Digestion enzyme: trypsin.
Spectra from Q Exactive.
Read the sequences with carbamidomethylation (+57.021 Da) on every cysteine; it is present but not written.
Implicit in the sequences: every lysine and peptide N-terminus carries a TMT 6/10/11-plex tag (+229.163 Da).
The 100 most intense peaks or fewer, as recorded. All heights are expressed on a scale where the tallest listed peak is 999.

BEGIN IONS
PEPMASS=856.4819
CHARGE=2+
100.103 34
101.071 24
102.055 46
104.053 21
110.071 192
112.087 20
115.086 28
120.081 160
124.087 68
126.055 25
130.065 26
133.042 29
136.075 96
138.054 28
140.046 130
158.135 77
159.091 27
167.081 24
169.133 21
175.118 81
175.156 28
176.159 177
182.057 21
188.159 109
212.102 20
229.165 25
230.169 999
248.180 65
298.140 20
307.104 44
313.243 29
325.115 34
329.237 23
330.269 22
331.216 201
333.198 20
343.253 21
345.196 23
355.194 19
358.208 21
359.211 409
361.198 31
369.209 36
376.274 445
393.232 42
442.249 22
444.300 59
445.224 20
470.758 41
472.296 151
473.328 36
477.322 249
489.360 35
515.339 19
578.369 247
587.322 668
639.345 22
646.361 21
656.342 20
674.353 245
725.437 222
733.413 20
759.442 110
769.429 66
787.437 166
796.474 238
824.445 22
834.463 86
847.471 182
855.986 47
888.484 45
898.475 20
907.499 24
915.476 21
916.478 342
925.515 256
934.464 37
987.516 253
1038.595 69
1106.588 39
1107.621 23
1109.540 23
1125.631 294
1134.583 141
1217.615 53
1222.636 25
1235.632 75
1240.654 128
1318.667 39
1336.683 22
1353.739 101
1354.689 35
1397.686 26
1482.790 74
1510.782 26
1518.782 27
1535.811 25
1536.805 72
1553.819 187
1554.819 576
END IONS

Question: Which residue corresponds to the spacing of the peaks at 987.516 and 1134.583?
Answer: The match is phenylalanine (F): gap 147.067, residue mass 147.068.

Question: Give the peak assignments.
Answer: 376.274: y1 +K, 477.322: y2 +T, 578.369: y3 +T, 725.437: y4 +F, 796.474: y5 +A, 925.515: y6 +E, 1038.595: y7 +I, 1125.631: y8 +S, 1240.654: y9 +D, 1353.739: y10 +L, 359.211: b1 +E, 472.296: b2 +L, 587.322: b3 +D, 674.353: b4 +S, 787.437: b5 +I, 916.478: b6 +E, 987.516: b7 +A, 1134.583: b8 +F, 1235.632: b9 +T, 1336.683: b10 +T, 907.499: y6-H2O, 1107.621: y8-H2O, 1222.636: y9-H2O, 656.342: b4-H2O, 769.429: b5-H2O, 898.475: b6-H2O, 1217.615: b9-H2O, 1318.667: b10-H2O, 331.216: a1, 444.300: a2, 646.361: a4, 759.442: a5, 888.484: a6, 1106.588: a8, 847.471: parent-H2O^2, 102.055: immonium E, 120.081: immonium F, 230.169: intact tag

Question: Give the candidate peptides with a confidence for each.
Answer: ELDSIEAFTTK (prob. 99%)

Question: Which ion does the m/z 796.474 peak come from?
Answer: The ion observed at m/z 796.474 is y5. It represents the last 5 residues (AFTTK), charge 1+.

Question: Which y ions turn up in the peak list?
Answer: y1, y2, y3, y4, y5, y6, y7, y8, y9 and y10.

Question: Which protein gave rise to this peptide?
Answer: palmitoyl-protein hydrolase (NEMVEDRAFT_v1g181382, A7RS48), residues 61 to 71.